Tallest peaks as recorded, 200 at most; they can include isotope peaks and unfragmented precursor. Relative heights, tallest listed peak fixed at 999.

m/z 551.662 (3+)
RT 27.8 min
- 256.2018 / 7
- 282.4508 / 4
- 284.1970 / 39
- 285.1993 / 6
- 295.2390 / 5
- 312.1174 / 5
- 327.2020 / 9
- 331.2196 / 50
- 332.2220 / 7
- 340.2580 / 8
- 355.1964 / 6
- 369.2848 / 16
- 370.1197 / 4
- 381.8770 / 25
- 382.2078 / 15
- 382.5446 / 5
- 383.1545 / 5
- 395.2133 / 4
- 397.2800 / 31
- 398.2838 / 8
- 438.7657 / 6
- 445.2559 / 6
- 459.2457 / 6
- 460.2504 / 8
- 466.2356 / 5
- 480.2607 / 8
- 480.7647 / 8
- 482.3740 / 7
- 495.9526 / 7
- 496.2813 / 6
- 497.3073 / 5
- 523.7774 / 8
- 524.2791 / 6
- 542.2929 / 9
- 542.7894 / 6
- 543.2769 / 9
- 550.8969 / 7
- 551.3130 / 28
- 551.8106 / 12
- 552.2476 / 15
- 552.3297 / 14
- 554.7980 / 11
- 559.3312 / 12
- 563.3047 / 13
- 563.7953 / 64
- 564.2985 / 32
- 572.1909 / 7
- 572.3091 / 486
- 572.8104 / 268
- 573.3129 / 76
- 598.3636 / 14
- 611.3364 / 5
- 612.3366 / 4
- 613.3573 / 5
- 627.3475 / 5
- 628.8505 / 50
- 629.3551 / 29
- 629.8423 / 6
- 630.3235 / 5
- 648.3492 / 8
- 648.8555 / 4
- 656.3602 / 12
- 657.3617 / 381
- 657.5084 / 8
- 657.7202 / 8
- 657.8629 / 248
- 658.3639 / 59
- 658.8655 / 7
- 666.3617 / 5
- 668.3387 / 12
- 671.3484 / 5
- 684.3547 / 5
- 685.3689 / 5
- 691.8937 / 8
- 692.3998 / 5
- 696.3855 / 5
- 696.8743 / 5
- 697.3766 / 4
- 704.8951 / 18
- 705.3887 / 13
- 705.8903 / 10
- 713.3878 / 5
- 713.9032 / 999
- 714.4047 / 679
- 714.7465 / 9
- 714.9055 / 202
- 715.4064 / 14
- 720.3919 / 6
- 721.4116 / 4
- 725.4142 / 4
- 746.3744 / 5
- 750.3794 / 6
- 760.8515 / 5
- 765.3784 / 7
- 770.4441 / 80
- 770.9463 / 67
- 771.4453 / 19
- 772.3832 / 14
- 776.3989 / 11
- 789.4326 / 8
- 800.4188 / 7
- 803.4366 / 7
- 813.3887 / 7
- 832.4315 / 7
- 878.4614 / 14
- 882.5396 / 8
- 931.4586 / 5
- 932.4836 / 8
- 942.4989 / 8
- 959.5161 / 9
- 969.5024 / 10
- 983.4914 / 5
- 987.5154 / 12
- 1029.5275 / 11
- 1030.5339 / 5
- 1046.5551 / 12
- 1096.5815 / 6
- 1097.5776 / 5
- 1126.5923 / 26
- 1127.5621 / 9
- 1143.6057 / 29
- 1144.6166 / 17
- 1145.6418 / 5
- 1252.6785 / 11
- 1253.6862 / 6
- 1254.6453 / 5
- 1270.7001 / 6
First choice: IIIGIPSGITEVERR (99%)
Modifications: none
Calculated mass: 1651.9621 Da
Matched intensity: 86%
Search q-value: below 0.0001
Stretches of unproven order: S7-I9, T10-E11, V12-E13
Annotation:
* 713.90 = y13++
* 714.40 = y13++ isotope
* 572.31 = y10++
* 657.36 = y12++
* 572.81 = y10++ isotope
* 657.86 = y12++ isotope
* 714.91 = y13++ 2nd isotope
* 770.44 = y14++
* 573.31 = y10++ 2nd isotope
* 770.95 = y14++ isotope
* 563.80 = y10-NH3++
* 658.36 = y12++ 2nd isotope
* 628.85 = y11++
* 331.22 = y2
* 284.20 = int IIG
* 564.30 = y10-NH3++ isotope
* 397.28 = b4
* 629.36 = y11++ isotope
* 1143.61 = y10
* 1126.59 = y10-NH3
* 771.45 = y14++ 2nd isotope
* 704.90 = y13-H2O++
* 1144.62 = y10 isotope
* 369.28 = a4
* 715.41 = y13++ 3rd isotope
* 563.30 = y10-H2O++
* 1046.56 = y9
* 559.33 = y4
* 1029.53 = y9-NH3
* 942.50 = y8-NH3
* 398.28 = b4 isotope
* 523.78 = y9++
* 340.26 = b3
* 332.22 = y2 isotope
* 658.87 = y12++ 3rd isotope
* 355.20 = int GIPS
* 285.20 = int IIG isotope
* 524.28 = y9++ isotope
* 1030.53 = y9-NH3 isotope
* 671.35 = y5-NH3
* 395.21 = y6++

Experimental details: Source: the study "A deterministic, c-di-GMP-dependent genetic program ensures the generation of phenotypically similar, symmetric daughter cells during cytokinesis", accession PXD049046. Sample origin: Myxococcus xanthus. The sample: material: cells; treatment: biotin 100 µM and cephalexin 35 µg/ml; time: 4 h; medium: 1% CTT liquid medium; extract: streptavidin enrichment of biotinylated proteins, on-bead tryptic digest. Proteolysis: trypsin. Tandem mass spectra were obtained on Orbitrap Exploris 480 by means of HCD fragmentation.